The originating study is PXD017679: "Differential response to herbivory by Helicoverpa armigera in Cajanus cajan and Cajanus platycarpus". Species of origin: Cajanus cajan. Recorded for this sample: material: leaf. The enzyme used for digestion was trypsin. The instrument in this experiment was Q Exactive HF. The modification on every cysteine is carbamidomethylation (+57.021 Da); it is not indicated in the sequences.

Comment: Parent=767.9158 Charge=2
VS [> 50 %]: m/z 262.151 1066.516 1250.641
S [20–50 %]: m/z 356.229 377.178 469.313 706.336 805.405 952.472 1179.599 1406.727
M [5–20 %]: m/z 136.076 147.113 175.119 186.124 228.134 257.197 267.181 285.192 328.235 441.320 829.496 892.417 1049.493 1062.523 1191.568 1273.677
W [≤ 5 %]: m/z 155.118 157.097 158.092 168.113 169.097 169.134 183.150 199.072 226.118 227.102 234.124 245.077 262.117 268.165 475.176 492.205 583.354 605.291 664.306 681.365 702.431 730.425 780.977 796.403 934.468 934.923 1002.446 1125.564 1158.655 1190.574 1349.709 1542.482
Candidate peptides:
- KGVAINFVTLDDSR (confidence 99%)
Theoretical neutral mass: 1533.8151 Da
Precursor mass error: +1.3 ppm
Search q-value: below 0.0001
Protein: RNA helicase (KK1_013809, A0A151SUG8)
Protein positions: 376-389
Neutral mass: 1533.817 Da
Order not shown by the fragments: none
Peak identities:
262.151 y2
1066.516 y9
1250.641 y11
1179.599 y10
805.405 y7
706.336 y6
952.472 y8
1406.727 y13
377.178 y3
469.313 b5
356.229 b4
441.320 a5
175.119 y1
1273.677 b12
285.192 b3
228.134 internal IN
267.181 b3-H2O
186.124 b2
1049.493 y9-NH3
328.235 a4
829.496 b8
257.197 a3
169.097 b2-NH3
1158.655 b11
492.205 y4
158.092 y1-NH3
157.097 internal GV
605.291 y5
268.165 b3-NH3
730.425 b7
262.117 internal NF
168.113 b2-H2O
1349.709 y12
234.124 internal NF-CO
934.468 y8-H2O
583.354 b6
702.431 a7
475.176 y4-NH3